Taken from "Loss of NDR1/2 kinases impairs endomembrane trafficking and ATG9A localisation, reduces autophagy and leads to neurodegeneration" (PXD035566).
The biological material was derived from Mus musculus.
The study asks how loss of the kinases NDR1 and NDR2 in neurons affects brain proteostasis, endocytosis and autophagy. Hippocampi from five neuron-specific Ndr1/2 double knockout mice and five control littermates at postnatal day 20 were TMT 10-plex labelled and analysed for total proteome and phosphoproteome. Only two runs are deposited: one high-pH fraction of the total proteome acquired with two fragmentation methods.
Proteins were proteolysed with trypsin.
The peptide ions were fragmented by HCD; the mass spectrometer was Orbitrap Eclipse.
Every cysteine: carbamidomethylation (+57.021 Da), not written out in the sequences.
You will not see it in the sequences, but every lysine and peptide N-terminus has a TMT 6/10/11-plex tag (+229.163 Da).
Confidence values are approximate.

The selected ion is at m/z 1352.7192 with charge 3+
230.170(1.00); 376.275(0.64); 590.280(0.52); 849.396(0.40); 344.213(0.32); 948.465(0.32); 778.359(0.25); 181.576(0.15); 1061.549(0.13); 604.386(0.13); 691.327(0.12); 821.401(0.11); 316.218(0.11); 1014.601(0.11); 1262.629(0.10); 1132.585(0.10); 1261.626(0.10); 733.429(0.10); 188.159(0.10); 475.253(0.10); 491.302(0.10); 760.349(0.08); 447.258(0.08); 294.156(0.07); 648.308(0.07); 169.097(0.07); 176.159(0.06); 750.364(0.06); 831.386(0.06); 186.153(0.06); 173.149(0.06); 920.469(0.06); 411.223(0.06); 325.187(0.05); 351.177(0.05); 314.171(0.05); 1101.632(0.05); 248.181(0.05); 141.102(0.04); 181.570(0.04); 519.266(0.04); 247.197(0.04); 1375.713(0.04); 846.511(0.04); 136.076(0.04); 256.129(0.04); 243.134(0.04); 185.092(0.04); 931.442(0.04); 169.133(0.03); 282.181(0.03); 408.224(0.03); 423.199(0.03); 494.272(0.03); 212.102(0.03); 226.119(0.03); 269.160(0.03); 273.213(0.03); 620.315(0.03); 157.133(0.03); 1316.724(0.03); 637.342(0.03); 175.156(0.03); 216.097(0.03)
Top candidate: NMDTSAVLAEIPAGPGREPVQTLYSQSPALELDK
Chance of being right: 99%
Competing matches: none found
Formula: C172[13C]8H293N43[15N]2O58S; Calculated monoisotopic mass: 4055.1291 Da; Bond coverage: 18 of 33
Ion assignments: 136.076 immonium Y, 141.102 internal PA-CO, 169.097 internal PA, 185.092 internal SP, 212.102 internal GPG, 216.097 internal SQ, 226.119 internal PAG, 230.170 cleaved tag, 243.134 internal EI, 256.129 internal SPA, 282.181 internal IPA, 314.171 internal LAE, 316.218 a1, 325.187 internal PVQ, 344.213 b1, 376.275 y1, 411.223 internal AEIP, 447.258 a2, 475.253 b2, 491.302 y2, 590.280 b3, 604.386 y3, 691.327 b4, 733.429 y4, 750.364 a5, 760.349 b5-H2O, 778.359 b5, 821.401 a6, 831.386 b6-H2O, 846.511 y5, 849.396 b6, 920.469 a7, 931.442 b7-NH3, 948.465 b7, 1014.601 y7, 1061.549 b8, 1101.632 y8, 1132.585 b9, 1261.626 b10, 1262.629 b10 13C, 1316.724 y10